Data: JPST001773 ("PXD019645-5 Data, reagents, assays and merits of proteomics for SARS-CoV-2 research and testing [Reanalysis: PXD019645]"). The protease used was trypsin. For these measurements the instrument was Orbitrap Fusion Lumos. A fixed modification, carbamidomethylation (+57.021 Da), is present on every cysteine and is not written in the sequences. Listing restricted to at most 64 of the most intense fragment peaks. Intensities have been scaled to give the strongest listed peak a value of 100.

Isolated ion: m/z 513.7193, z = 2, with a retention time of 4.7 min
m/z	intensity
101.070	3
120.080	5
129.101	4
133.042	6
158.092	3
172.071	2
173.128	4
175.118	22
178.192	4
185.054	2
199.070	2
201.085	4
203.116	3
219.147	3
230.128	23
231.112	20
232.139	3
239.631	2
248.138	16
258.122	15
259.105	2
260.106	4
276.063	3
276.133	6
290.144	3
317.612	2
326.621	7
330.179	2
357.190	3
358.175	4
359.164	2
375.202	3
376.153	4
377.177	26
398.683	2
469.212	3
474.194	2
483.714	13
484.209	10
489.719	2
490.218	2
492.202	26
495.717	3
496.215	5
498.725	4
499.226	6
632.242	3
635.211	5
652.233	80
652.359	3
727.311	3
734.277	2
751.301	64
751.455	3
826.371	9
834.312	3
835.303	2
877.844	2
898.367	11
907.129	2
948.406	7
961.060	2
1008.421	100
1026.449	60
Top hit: QFVCDSDR
P(correct): 0.99
Competing matches: -
Mods: only the fixed ones; Matched intensity: 51%
Ions assigned:
y1: 175.118
y2: 290.144
y3: 377.177
y4: 492.202
y5: 652.233
y5++: 326.621
y6: 751.301
y6++: 376.153
y7: 898.367
b2: 276.133
b3: 375.202
y1-NH3: 158.092
y3-H2O: 359.164
y4-H2O: 474.194
y5-NH3: 635.211
y5-H2O++: 317.612
y6-NH3: 734.277
b2-H2O: 258.122
b2-NH3: 259.105
b3-H2O: 357.190
b3-NH3: 358.175
b5-H2O: 632.242
b7-H2O: 834.312
a1: 101.070
a2: 248.138
internal VC: 260.106
internal CD: 276.063
immonium F: 120.080
immonium C(cam): 133.042